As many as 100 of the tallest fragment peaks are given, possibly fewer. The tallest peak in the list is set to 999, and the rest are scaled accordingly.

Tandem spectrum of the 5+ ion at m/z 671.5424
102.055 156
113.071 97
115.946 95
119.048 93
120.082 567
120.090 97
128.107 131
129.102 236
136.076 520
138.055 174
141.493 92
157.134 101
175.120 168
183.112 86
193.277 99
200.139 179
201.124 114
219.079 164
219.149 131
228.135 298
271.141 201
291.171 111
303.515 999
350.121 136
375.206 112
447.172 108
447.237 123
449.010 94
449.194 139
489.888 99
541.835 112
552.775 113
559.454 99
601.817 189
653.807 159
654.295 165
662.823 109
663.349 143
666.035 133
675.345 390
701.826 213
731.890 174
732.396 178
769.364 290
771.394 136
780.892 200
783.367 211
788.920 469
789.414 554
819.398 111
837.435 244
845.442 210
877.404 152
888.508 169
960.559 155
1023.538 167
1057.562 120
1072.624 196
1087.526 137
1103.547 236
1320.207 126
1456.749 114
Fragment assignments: 102.055 imm E, 120.082 imm F, 129.102 y1-H2O, 136.076 imm Y, 219.079 b2, 271.141 int. VNG, 350.121 b3, 375.206 int. NLF, 447.237 y3, 449.194 b4, 601.817 y10 2+, 675.345 y11 2+, 701.826 b12 2+, 731.890 y12 2+, 732.396 y12 2+ iso1, 783.367 b13 2+, 788.920 y13 2+, 789.414 y13 2+ iso1, 819.398 y6, 845.442 y14 2+, 1103.547 y9
Plausible peptides:
1. AM(ox)MVLNYLHTDPYVINLFVNGIEDKHYK (moderate)
2. AMM(ox)VLNYLHTDPYVINLFVNGIEDKHYK (very weak)
Observed mass: 3352.676 Da

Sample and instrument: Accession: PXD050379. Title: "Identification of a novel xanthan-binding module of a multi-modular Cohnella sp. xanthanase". Taxon: Cohnella sp. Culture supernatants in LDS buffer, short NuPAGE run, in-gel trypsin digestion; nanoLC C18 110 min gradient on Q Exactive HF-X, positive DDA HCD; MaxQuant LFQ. Experimental condition: strain: 56 VKM B-36720; genome: JAZDQE000000000; material: culture supernatant (secretome); extract: in-gel tryptic digest. Digest: trypsin. The technique used to fragment the peptides was HCD.